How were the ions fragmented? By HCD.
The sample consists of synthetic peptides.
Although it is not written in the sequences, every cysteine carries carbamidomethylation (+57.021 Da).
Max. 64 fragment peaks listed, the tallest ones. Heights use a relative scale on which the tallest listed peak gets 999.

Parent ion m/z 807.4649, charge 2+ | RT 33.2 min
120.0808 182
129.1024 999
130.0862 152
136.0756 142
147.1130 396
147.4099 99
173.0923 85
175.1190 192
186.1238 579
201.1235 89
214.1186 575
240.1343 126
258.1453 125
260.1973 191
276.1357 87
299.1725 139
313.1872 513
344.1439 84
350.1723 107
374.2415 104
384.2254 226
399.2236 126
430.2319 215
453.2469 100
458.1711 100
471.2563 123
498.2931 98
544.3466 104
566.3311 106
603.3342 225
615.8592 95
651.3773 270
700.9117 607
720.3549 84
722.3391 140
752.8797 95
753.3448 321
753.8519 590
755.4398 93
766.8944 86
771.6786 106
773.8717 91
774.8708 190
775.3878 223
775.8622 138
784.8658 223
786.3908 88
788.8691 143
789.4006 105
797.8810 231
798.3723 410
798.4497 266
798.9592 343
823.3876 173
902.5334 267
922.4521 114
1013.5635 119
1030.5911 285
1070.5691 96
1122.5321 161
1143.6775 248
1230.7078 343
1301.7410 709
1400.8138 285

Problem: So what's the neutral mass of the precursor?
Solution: First m/z − 1.00728, then × 2: 1612.915 Da.

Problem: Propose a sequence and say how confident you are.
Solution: NVVASIQTKEGLNLK
ID confidence: 99%

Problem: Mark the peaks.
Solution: [(129.10, "y1-H2O"), (130.09, "y1-NH3"), (147.11, "y1"), (186.12, "a2"), (201.12, "int. SI"), (214.12, "b2"), (240.13, "int. KE-H2O"), (258.15, "int. KE"), (260.20, "y2"), (313.19, "b3"), (374.24, "y3"), (384.23, "b4"), (430.23, "int. SIQT"), (453.25, "b5-H2O"), (471.26, "b5"), (544.35, "y5"), (566.33, "b6-H2O"), (615.86, "y11++"), (651.38, "y12++"), (700.91, "y13++"), (798.96, "precursor-NH3++"), (902.53, "y8"), (1013.56, "y9-NH3"), (1030.59, "y9"), (1143.68, "y10"), (1230.71, "y11"), (1301.74, "y12"), (1400.81, "y13")]